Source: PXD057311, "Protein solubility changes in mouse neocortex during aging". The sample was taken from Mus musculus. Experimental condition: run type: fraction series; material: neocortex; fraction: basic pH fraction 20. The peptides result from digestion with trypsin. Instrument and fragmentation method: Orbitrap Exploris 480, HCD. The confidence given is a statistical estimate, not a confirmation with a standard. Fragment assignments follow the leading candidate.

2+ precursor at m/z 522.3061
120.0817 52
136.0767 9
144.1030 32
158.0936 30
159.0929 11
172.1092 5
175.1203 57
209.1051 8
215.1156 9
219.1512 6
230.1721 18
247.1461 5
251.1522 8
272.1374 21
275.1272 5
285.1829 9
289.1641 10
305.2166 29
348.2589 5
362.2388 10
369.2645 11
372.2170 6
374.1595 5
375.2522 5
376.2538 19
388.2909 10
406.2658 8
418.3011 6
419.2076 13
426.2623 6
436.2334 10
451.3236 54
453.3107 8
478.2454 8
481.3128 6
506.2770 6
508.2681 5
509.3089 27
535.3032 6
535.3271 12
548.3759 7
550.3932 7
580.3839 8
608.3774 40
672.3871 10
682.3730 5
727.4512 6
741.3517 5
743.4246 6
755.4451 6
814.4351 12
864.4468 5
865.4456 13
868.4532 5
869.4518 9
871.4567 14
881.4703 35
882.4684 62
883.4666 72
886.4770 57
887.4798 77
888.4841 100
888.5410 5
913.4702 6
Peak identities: y1 175.1203; y3 289.1641; y4 436.2334; y5 535.3032; y6 682.3730; b1 362.2388; b2 509.3089; b3 608.3774; b4 755.4451; y1-17 158.0936; y2-17 215.1156; y3-17 272.1374; y4-17 419.2076; a2 481.3128; a3 580.3839; a4 727.4512; imm. F 120.0817; tag ion 305.2166
Best match: [+304.2071]-GFVFGGR (0.98)
Modified residues: a TMTpro tag on the N-terminus | Precursor mass error: +8.8 ppm | Backbone bonds with an ion: 5 of 6 | Measured neutral mass: 1042.598 Da | Stretches of unproven order: none